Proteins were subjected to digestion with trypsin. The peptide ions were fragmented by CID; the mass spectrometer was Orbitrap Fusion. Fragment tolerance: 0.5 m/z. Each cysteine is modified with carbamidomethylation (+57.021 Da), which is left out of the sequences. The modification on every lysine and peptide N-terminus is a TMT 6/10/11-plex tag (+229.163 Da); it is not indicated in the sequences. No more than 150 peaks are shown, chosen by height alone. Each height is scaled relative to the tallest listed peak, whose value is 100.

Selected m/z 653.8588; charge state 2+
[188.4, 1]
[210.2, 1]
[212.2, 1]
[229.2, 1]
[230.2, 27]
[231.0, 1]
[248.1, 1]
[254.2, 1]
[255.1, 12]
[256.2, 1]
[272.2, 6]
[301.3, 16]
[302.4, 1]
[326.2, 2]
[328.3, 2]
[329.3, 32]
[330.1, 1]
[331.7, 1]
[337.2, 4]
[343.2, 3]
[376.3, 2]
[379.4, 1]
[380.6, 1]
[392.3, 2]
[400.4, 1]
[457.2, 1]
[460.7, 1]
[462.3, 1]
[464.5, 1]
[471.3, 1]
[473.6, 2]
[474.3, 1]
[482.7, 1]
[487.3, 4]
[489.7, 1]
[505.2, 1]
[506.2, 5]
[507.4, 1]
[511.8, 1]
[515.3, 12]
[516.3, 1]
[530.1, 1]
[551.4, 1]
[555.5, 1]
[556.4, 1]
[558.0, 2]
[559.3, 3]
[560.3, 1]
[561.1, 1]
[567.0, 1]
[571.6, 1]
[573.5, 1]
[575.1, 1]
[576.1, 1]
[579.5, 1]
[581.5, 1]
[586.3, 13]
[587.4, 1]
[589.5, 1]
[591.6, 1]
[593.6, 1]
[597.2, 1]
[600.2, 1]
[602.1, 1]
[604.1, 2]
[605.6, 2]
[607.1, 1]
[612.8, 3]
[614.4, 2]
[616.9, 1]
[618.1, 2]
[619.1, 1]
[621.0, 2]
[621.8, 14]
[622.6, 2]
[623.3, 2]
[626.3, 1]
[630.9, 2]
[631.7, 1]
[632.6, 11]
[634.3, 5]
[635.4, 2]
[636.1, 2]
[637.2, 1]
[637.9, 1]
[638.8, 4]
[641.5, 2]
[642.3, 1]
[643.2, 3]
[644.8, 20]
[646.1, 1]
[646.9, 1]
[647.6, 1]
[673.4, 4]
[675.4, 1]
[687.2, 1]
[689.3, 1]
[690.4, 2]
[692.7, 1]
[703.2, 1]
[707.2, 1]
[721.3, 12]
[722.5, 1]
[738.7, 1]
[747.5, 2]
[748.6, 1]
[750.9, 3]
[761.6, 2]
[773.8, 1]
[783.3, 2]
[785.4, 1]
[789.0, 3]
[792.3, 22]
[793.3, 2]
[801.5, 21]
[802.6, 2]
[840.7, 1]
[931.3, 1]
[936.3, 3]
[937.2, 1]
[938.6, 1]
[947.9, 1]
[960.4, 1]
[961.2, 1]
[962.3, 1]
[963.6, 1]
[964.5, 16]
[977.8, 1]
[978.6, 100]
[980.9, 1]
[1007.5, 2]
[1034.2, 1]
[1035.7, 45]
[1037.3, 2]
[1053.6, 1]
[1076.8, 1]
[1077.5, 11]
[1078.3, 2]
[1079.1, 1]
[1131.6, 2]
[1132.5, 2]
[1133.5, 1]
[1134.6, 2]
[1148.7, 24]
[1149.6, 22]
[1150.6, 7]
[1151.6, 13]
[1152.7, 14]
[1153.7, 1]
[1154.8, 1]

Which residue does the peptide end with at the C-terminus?
Arginine, symbol R.

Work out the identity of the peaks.
* 255.1 = y(2)-NH3
* 272.2 = y(2)
* 301.3 = a(1)
* 329.3 = b(1)
* 343.2 = y(3)
* 487.3 = a(2)
* 506.2 = y(4)
* 515.3 = b(2)
* 516.3 = b(2) isotope
* 586.3 = b(3)
* 587.4 = b(3) isotope
* 634.3 = y(5)
* 635.4 = y(5) isotope
* 644.8 = precursor-H2O++
* 673.4 = b(4)
* 721.3 = y(6)
* 722.5 = y(6) isotope
* 783.3 = b(5)-H2O
* 792.3 = y(7)
* 793.3 = y(7) isotope
* 801.5 = b(5)
* 802.6 = b(5) isotope
* 964.5 = b(6)
* 978.6 = y(8)
* 1035.7 = b(7)

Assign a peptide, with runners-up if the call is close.
VWASQYAPR [secure]

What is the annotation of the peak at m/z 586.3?
m/z 586.3, ion b(3), the first 3 residues (VWA), charge 1+.